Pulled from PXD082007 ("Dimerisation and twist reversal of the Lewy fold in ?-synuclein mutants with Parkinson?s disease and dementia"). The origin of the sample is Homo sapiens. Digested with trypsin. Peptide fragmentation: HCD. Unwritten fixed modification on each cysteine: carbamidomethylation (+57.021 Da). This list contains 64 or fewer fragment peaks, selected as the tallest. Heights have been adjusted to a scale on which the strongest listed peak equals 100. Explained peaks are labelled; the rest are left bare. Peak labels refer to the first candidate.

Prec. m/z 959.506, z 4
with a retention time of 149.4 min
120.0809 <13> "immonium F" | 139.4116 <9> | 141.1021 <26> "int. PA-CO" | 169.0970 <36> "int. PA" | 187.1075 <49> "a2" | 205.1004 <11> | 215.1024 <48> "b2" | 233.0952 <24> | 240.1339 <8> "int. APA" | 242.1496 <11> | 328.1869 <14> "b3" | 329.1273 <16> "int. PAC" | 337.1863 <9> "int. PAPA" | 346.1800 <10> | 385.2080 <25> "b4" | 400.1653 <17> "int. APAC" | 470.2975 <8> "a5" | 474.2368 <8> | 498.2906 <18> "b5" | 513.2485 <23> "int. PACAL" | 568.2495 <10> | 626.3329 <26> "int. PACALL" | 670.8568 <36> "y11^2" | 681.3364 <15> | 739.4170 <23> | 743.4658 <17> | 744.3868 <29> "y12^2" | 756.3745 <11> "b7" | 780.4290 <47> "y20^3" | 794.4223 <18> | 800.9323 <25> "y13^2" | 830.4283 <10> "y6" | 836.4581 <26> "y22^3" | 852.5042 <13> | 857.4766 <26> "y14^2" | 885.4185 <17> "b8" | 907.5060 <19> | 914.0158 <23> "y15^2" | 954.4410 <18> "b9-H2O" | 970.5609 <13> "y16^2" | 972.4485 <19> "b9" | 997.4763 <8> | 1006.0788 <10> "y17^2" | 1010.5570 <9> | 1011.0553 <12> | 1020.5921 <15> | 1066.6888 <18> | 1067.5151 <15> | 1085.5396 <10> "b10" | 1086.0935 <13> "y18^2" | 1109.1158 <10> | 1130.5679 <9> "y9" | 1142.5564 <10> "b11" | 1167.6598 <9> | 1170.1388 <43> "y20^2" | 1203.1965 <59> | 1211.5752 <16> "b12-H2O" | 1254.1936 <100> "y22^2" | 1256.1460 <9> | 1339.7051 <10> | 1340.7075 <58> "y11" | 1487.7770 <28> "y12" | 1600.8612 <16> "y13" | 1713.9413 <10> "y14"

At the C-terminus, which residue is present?
It is lysine (K).

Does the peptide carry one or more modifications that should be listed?
None.

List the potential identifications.
DVLGLEEESLGSVPAPACALLLLFPLTAQHENFRK - 0.99

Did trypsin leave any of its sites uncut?
1, on the C-terminal side of R34.

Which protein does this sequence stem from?
Ubiquitin carboxyl-terminal hydrolase isozyme L1 (UCHL1, P09936), residues 30 to 64.

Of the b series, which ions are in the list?
b2, b3, b4, b5, b7, b8, b9, b10 and b11.